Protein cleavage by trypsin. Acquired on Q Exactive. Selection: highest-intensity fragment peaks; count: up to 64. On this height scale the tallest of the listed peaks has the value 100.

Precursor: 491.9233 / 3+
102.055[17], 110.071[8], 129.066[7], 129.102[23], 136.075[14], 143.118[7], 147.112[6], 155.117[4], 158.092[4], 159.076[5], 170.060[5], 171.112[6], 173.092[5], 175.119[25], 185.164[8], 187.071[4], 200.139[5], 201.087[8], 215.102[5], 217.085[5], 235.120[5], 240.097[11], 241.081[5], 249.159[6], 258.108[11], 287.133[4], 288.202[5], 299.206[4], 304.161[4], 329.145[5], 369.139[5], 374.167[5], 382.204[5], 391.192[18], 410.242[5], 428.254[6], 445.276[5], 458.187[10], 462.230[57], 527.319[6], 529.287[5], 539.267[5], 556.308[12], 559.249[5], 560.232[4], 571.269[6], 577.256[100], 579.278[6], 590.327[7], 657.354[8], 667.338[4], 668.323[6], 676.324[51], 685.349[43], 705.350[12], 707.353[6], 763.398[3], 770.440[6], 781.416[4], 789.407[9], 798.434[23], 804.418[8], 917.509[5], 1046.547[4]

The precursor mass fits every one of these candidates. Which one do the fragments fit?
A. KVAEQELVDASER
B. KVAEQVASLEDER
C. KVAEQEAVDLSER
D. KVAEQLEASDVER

A

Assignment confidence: 0.99
Interpreted peaks: imm E at 102.055, int. VA-CO at 143.118, y1-NH3 at 158.092, int. AS at 159.076, int. VA at 171.112, int. AE-CO at 173.092, y1 at 175.119, int. DA at 187.071, int. AE at 201.087, int. VD at 215.102, int. EQ-H2O at 240.097, int. EQ at 258.108, y2-NH3 at 287.133, b3 at 299.206, y2 at 304.161, int. AEQ at 329.145, y3-NH3 at 374.167, y3 at 391.192, b4-H2O at 410.242, b4 at 428.254, int. AEQE at 458.187, y4 at 462.230, b5 at 556.308, y5-H2O at 559.249, y5-NH3 at 560.232, y5 at 577.256, y10-H2O++ at 579.278, a6 at 657.354, b6-H2O at 667.338, b6-NH3 at 668.323, y6 at 676.324, b6 at 685.349, a7 at 770.440, y7 at 789.407, b7 at 798.434